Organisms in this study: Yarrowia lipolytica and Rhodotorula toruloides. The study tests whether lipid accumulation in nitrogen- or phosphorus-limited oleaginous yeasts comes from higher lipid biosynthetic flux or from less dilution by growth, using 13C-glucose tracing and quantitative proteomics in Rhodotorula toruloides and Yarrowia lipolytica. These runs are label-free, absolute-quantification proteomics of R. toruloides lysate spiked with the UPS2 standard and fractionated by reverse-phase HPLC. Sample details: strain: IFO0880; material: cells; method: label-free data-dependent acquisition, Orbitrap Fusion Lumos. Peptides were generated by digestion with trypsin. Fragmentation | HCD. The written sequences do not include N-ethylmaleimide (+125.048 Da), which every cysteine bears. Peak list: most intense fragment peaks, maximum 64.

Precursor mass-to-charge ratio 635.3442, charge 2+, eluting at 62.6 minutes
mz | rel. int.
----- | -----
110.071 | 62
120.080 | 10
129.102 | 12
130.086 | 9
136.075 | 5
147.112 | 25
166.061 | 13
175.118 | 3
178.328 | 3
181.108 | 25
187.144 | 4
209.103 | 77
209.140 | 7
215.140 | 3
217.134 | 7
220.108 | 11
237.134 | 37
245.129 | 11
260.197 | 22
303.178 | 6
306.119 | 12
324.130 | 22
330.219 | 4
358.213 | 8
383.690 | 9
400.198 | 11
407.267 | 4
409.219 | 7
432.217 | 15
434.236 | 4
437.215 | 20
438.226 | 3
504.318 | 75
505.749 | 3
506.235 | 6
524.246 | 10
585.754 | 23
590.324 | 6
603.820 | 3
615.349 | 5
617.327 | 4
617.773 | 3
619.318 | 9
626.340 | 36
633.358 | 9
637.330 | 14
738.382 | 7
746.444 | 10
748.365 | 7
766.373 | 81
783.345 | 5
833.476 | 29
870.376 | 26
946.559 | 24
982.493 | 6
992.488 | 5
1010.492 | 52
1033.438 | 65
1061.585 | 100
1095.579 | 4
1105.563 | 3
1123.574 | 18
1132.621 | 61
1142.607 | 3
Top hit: HADLSIEPFIK
Probability: 99%
Modifications: none; Theoretical neutral mass: 1268.6765 Da; Precursor mass error: -2.1 ppm; Backbone bonds with an ion: 10 of 10; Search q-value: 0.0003
Labelled peaks: 110.071 (immonium H) | 120.080 (immonium F) | 129.102 (y(1)-H2O) | 130.086 (y(1)-NH3) | 147.112 (y(1)) | 181.108 (a(2)) | 209.103 (b(2)) | 217.134 (int. PF-CO) | 245.129 (int. PF) | 260.197 (y(2)) | 306.119 (b(3)-H2O) | 324.130 (b(3)) | 358.213 (int. PFI) | 383.690 (b(7)²⁺) | 407.267 (y(3)) | 409.219 (a(4)) | 432.217 (b(8)²⁺) | 437.215 (b(4)) | 504.318 (y(4)) | 505.749 (b(9)²⁺) | 506.235 (b(5)-H2O) | 524.246 (b(5)) | 615.349 (y(5)-H2O) | 619.318 (b(6)-H2O) | 626.340 (p-H2O²⁺) | 633.358 (y(5)) | 637.330 (b(6)) | 738.382 (a(7)) | 746.444 (y(6)) | 748.365 (b(7)-H2O) | 766.373 (b(7)) | 833.476 (y(7)) | 946.559 (y(8)) | 982.493 (a(9)) | 992.488 (b(9)-H2O) | 1010.492 (b(9)) | 1061.585 (y(9)) | 1095.579 (a(10)) | 1105.563 (b(10)-H2O) | 1123.574 (b(10)) | 1132.621 (y(10))
Probable co-eluting peptide: VHYSSMFDAGR, 2+, precursor 635.29. Ions: 175.118 (y(1)) | 237.134 (b(2)) | 303.178 (y(3)) | 400.198 (b(3)) | 783.345 (y(7)) | 870.376 (y(8)) | 1033.438 (y(9))